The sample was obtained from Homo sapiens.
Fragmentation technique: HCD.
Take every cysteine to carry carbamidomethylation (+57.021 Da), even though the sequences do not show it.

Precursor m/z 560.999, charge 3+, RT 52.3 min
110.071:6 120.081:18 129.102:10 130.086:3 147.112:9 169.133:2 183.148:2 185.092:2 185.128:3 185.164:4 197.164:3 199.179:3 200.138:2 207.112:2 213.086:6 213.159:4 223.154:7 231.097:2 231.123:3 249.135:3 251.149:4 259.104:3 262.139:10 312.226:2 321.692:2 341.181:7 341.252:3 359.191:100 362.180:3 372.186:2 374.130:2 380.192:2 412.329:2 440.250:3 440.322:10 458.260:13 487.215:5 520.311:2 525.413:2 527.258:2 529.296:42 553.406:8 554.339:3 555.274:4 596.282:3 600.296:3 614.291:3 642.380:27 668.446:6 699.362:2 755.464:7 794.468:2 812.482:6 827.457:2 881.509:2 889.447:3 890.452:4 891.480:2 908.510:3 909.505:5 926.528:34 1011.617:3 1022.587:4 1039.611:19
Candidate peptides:
  KVLVLDSGNLIAVPDK: 0.99
PTMs: none
Elemental formula: C76H133N19O23
Monoisotopic mass: 1679.9822 Da
Intensity explained: 78%
Neutral mass: 1679.975 Da
Peak assignments: [(129.102, "y(1)-H2O+"), (130.086, "y(1)-NH3+"), (147.112, "y(1)+"), (185.092, "internal PD-CO"), (185.128, "internal IA"), (185.164, "internal VL-CO"), (213.086, "internal PD"), (213.159, "internal VL"), (259.104, "internal SGN"), (262.139, "y(2)+"), (312.226, "internal VLV"), (321.692, "y(6)++"), (341.181, "y(3)-H2O+"), (341.252, "b(3)+"), (359.191, "y(3)+"), (372.186, "internal SGNL"), (374.130, "internal DSGN"), (412.329, "a(4)+"), (440.250, "y(4)-H2O+"), (440.322, "b(4)+"), (458.260, "y(4)+"), (520.311, "b(10)++"), (525.413, "a(5)+"), (529.296, "y(5)+"), (553.406, "b(5)+"), (642.380, "y(6)+"), (755.464, "b(7)+"), (794.468, "b(8)-H2O+"), (812.482, "b(8)+"), (908.510, "b(9)-H2O+"), (909.505, "b(9)-NH3+"), (926.528, "b(9)+"), (1011.617, "a(10)+"), (1022.587, "b(10)-NH3+"), (1039.611, "b(10)+")]